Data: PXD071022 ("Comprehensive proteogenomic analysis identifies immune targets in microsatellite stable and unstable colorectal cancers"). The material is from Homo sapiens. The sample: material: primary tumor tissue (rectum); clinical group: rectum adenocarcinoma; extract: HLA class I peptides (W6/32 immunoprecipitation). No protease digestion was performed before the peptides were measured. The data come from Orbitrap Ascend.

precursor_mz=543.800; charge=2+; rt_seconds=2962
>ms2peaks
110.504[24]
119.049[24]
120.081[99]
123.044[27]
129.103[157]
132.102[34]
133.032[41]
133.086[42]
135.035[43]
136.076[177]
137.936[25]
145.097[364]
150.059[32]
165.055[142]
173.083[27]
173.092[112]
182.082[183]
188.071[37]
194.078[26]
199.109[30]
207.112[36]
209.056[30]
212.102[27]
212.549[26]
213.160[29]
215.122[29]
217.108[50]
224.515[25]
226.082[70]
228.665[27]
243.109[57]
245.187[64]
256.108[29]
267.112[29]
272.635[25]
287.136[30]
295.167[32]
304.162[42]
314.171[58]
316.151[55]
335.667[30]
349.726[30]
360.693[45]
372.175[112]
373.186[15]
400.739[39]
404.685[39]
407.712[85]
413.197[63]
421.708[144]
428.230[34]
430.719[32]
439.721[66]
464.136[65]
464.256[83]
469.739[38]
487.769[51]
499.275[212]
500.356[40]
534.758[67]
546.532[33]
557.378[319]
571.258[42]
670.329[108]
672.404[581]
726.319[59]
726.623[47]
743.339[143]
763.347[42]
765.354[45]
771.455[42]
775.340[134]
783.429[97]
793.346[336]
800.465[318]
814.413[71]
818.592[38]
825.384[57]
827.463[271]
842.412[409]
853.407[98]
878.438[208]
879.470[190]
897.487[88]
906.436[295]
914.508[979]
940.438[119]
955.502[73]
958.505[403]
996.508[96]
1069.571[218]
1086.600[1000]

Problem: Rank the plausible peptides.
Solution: TANQDGRVIL - 0.99

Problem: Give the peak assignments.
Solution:
132.102 y1
145.097 a2
173.092 b2
245.187 y2
287.136 b3
372.175 b7^2+
400.739 y7^2+
413.197 b8-NH3^2+
421.708 b8^2+
469.739 b9-NH3^2+
500.356 y4
557.378 y5
672.404 y6
726.319 b7-NH3
743.339 b7
800.465 y7
814.413 a8
825.384 b8-NH3
842.412 b8
897.487 y8-NH3
914.508 y8
955.502 b9

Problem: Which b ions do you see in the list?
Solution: b2, b3, b7, b8 and b9.

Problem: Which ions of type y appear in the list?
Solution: y1, y2, y4, y5, y6, y7 and y8.